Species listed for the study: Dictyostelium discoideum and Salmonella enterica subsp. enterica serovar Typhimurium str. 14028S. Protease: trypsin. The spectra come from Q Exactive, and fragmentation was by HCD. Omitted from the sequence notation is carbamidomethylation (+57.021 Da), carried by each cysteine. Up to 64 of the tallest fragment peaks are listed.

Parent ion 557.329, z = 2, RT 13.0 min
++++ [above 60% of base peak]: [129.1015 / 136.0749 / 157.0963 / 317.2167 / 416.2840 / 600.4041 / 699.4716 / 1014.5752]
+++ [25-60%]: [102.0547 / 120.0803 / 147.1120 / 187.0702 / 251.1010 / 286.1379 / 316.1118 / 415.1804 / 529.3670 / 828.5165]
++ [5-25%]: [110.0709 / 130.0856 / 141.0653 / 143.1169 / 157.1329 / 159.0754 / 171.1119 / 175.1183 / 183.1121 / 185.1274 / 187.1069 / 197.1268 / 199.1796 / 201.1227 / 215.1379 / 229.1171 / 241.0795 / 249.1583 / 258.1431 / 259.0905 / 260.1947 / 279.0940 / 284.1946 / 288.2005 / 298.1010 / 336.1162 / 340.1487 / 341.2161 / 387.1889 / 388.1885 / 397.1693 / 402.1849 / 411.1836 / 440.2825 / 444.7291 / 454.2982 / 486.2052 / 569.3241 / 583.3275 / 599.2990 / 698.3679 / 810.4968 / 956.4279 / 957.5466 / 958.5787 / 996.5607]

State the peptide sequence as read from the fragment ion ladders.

A precursor at m/z 557.329 with charge 2+ means a neutral mass of 1112.643 Da.

We read the y series from the C-terminus, starting from water plus a proton (19.018):
y1 147.1120: +128.0942 = K
y2 260.1947: +113.0827 = L/I
y3 317.2167: +57.0220 = G
y4 416.2840: +99.0673 = V
y5 529.3670: +113.0830 = L/I
y6 600.4041: +71.0371 = A
y7 699.4716: +99.0675 = V
y8 828.5165: +129.0449 = E
y9 957.5466: +129.0301 = E
y10 1014.5752: +57.0286 = G
Beyond the last y ion, up to the whole peptide (MH+): 99.08 = V

Series: b; read from: N-terminus; start: a proton (1.007):
b(n) 157.0963: +156.0890 = a mass that would fit R, or G + V
b(n) 286.1379: +129.0416 = E
b(n) 415.1804: +129.0425 = E
b(n) 698.3679: +283.1875 = a stretch that the mass alone does not identify

Match = VGEEVAIVGIK, mass (calc.) = 1112.644 Da. Note that the steps do not separate L from I.

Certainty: confident
Annotated peaks:
102.0547 Imm-E
129.1015 a(2)
130.0856 y(1)-17
143.1169 int. VA-28
147.1120 y(1)
157.0963 b(2)
157.1329 int. AI-28
159.0754 int. GE-28
171.1119 int. VA
185.1274 int. AI
187.0702 int. GE
201.1227 int. EV-28
229.1171 int. EV
241.0795 int. EE-18
258.1431 a(3)
259.0905 int. EE
260.1947 y(2)
284.1946 int. VAI
286.1379 b(3)
298.1010 int. GEE-18
316.1118 int. GEE
317.2167 y(3)
341.2161 int. AIVG
397.1693 b(4)-18
415.1804 b(4)
416.2840 y(4)
529.3670 y(5)
600.4041 y(6)
698.3679 b(7)
699.4716 y(7)
810.4968 y(8)-18
828.5165 y(8)
957.5466 y(9)
996.5607 y(10)-18
1014.5752 y(10)